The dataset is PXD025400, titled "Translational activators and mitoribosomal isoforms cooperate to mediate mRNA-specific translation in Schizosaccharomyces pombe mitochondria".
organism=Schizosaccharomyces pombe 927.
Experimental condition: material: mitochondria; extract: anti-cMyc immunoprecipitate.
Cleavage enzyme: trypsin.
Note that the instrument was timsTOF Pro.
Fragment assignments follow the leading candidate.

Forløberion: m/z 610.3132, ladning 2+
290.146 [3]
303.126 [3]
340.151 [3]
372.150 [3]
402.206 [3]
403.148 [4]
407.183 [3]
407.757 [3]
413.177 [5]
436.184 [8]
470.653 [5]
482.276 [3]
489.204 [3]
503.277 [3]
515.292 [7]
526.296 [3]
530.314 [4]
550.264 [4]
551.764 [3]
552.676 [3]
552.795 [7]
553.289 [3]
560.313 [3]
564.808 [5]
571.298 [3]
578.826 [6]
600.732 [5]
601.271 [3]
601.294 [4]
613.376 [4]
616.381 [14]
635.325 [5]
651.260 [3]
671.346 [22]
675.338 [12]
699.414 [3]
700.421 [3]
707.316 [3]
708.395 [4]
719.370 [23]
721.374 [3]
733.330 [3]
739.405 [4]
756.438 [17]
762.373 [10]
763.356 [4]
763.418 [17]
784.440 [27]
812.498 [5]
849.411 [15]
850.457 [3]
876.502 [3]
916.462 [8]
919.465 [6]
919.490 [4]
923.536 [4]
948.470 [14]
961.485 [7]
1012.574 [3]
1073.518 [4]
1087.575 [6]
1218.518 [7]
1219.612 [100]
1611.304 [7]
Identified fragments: y_3 436.184; y_8 948.470; y_9++ 552.795; b_6 671.346; b_7 784.440; b_9 1073.518; y_9-NH3 1087.575; b_4-NH3 413.177; a_7 756.438; parent-H2O++ 601.294; parent 1219.612
Likeliest peptide: DRASIQLC(cam)EK [0.95]
Modified residues: carbamidomethylation on C8
Error: +7.5 ppm
Share of listed intensity explained: 43%
Cleavages seen: 5 of 9
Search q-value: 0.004
Source protein: Putative endoplasmic reticulum metallopeptidase 1 (erm1, O94702)
Taxon: Schizosaccharomyces pombe
Measured neutral mass: 1218.612 Da
Residues the ladder does not order: A3-Q6, C8-E9